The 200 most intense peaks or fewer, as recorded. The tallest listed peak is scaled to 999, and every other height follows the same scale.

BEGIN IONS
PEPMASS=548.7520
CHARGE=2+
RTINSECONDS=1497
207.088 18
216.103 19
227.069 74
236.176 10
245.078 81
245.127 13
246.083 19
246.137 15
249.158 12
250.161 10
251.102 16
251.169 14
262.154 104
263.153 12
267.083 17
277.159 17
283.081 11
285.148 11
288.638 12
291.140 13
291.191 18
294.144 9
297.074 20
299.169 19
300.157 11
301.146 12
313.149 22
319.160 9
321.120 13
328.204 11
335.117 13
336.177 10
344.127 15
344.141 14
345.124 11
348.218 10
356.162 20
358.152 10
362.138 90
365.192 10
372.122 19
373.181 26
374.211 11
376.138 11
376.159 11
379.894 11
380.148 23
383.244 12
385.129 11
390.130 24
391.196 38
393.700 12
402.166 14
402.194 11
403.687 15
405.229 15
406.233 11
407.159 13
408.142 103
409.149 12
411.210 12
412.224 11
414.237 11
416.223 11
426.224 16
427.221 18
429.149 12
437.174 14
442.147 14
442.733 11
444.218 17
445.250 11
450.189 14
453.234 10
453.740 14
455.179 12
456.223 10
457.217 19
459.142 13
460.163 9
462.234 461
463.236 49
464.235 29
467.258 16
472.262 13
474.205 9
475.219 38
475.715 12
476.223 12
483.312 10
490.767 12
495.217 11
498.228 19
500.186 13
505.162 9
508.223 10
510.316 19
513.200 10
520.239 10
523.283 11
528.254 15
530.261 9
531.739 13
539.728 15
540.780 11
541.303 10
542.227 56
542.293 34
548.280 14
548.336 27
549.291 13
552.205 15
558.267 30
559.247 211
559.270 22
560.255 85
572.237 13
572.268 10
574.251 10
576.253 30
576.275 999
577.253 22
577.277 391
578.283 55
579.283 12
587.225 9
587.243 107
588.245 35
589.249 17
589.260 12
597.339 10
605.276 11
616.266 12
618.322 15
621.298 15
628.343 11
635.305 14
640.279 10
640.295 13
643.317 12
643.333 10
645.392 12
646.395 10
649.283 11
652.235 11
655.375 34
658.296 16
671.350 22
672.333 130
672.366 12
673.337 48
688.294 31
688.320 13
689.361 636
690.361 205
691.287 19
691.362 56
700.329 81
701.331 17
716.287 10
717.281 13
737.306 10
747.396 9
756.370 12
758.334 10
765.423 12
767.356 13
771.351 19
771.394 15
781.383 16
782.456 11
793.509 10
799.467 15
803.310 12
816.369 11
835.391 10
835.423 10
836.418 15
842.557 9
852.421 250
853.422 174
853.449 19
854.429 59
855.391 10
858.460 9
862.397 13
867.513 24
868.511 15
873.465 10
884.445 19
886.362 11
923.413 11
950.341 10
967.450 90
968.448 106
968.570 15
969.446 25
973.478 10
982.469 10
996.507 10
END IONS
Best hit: EDYLNAESR (high, 99%)
Mods: none
Theoretical neutral mass: 1095.4833 Da
Mass error: +5.6 ppm
Intensity explained: 66%
Bond coverage: 7 of 8
Species: Homo sapiens
Peptide ends: one end was not made by the enzyme
Residues whose order the peaks leave open: S8-R9
Matched peaks: 262.154 y2 | 391.196 y3 | 462.234 y4 | 576.275 y5 | 288.638 y5++ | 689.361 y6 | 852.421 y7 | 967.450 y8 | 245.078 b2 | 408.142 b3 | 245.127 y2-NH3 | 373.181 y3-H2O | 444.218 y4-H2O | 558.267 y5-H2O | 559.247 y5-NH3 | 671.350 y6-H2O | 672.333 y6-NH3 | 336.177 y6-H2O++ | 835.391 y7-NH3 | 475.219 y8-H2O++ | 227.069 b2-H2O | 390.130 b3-H2O | 688.294 b6-H2O | 380.148 a3 | 402.166 NAES internal | 246.083 b2 13C | 409.149 b3 13C | 463.236 y4 13C | 464.235 y4 13C2 | 559.270 y5-H2O 13C | 560.255 y5-NH3 13C | 577.277 y5 13C | 578.283 y5 13C2 | 579.283 y5 13C3 | 673.337 y6-NH3 13C | 690.361 y6 13C | 691.362 y6 13C2 | 853.422 y7 13C | 854.429 y7 13C2 | 968.448 y8 13C | 969.446 y8 13C2

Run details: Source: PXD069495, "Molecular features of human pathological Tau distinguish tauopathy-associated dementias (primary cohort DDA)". Derived from Homo sapiens. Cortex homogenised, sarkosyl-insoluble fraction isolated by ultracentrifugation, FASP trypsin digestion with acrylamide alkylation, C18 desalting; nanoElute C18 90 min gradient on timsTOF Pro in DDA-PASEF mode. Experimental condition: material: cerebral cortex; clinical group: chronic traumatic encephalopathy; extract: sarkosyl-insoluble fraction. Cleaved with trypsin. Acquired on timsTOF Pro.